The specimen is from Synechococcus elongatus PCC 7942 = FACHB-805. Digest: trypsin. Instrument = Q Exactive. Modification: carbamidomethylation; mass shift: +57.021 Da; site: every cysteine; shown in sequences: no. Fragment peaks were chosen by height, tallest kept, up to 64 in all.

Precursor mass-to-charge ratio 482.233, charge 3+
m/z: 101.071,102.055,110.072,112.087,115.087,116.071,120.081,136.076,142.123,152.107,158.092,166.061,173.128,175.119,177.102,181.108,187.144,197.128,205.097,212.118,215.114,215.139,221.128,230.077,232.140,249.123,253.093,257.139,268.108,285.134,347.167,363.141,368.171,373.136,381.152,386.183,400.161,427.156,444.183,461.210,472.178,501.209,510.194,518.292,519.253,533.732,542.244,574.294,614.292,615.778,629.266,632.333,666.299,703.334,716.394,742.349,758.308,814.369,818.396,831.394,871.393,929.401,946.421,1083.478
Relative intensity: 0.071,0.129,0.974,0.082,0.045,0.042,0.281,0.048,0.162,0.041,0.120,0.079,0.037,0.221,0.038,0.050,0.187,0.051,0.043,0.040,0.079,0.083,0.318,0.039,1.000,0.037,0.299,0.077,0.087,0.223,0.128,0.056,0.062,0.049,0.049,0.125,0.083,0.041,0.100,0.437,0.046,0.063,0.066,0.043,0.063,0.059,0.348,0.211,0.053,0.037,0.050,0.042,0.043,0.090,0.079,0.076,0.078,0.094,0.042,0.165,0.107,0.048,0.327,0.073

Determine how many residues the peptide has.
12 amino acid residues.

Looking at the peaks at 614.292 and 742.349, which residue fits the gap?
The residue mass of glutamine (Q) is 128.059, which matches the gap of 128.057.

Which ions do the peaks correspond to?
175.12 → y_1 +R
232.14 → y_2 +G
347.17 → y_3 +D
461.21 → y_4 +N
574.29 → y_5 +I
703.33 → y_6 +E
831.39 → y_7 +Q
946.42 → y_8 +D
1083.48 → y_9 +H
542.24 → y_9(2+)
615.78 → y_10(2+) +F
666.30 → y_11(2+) +T
215.14 → b_2 +IT
614.29 → b_5 +FHD
742.35 → b_6 +Q
871.39 → b_7 +E
158.09 → y_1-NH3
215.11 → y_2-NH3
444.18 → y_4-NH3
814.37 → y_7-NH3
929.40 → y_8-NH3
533.73 → y_9-NH3(2+)
197.13 → b_2-H2O
187.14 → a_2
221.13 → int TF-CO
230.08 → int ND
249.12 → int TF
253.09 → int HD
257.14 → int FH-CO
285.13 → int FH
368.17 → int TFH-H2O
373.14 → int DQE
381.15 → int HDQ
386.18 → int TFH
400.16 → int FHD
501.21 → int TFHD
510.19 → int HDQE
101.07 → imm(Q)
102.06 → imm(E)
110.07 → imm(H)
112.09 → imm(R-NH3)
120.08 → imm(F)

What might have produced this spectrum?
ITFHDQEINDGR [0.99]

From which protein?
Phosphate import ATP-binding protein PstB (pstB, Q31KE8), residues 72 to 83 (shared; other genes: 1).

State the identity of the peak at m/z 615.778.
m/z 615.778 is y_10(2+): the last 10 residues (FHDQEINDGR), charge 2+.

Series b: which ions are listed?
b2, b5, b6 and b7.

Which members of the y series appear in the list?
y1, y2, y3, y4, y5, y6, y7, y8, y9, y10 and y11.